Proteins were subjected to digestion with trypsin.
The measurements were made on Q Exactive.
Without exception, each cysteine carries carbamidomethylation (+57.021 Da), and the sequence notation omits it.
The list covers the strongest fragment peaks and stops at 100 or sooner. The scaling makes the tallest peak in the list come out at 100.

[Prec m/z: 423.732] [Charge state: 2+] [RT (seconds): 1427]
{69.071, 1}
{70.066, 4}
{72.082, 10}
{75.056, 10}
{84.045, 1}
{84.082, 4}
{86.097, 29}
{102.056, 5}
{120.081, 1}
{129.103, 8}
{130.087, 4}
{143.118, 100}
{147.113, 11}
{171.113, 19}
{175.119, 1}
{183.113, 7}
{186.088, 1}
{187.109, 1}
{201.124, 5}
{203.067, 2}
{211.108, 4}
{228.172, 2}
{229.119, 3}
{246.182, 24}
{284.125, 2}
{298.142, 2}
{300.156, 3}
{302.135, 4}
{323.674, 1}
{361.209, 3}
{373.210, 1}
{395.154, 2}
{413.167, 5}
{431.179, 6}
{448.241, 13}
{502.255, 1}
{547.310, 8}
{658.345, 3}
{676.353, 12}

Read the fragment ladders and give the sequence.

Precursor (2+) at m/z 423.732: neutral mass 845.449 Da.

y series, reading in from the C-terminus, initial value water plus a proton (19.018):
y1 147.113: +128.095 = K
y2 246.182: +99.069 = V
y3 361.209: +115.027 = D
y4 448.241: +87.032 = S
y5 547.310: +99.069 = V
y6 676.353: +129.043 = E
From the end of the y ladder to the whole peptide (MH+): 170.10 = a gap, perhaps A + V, or G + L/I

From the N-terminus, the b series, with one proton (1.007) as its origin:
b2 171.113: +170.106 = a gap, perhaps A + V, or G + L/I
b3 300.156: +129.043 = E

These steps get as far as <170.106>EVSDVK, leaving the gaps open.

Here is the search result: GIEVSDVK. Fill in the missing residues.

GI weighs 170.106, for the gap of 170.106.
Whole peptide: calculated 845.449 Da, measured 845.449.

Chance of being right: 0.99
Marked peaks:
imm. V	72.082
imm. E-H2O	84.045
imm. K-NH3	84.082
imm. L/I	86.097
imm. E	102.056
y1-H2O	129.103
y1-NH3	130.087
a2	143.118
y1	147.113
b2	171.113
internal VS	187.109
internal EV-CO	201.124
internal SD	203.067
internal EV-H2O	211.108
y2-H2O	228.172
internal EV	229.119
y2	246.182
internal VSD-H2O	284.125
b3	300.156
internal VSD	302.135
y3	361.209
internal EVSD	431.179
y4	448.241
y5	547.310
y6-H2O	658.345
y6	676.353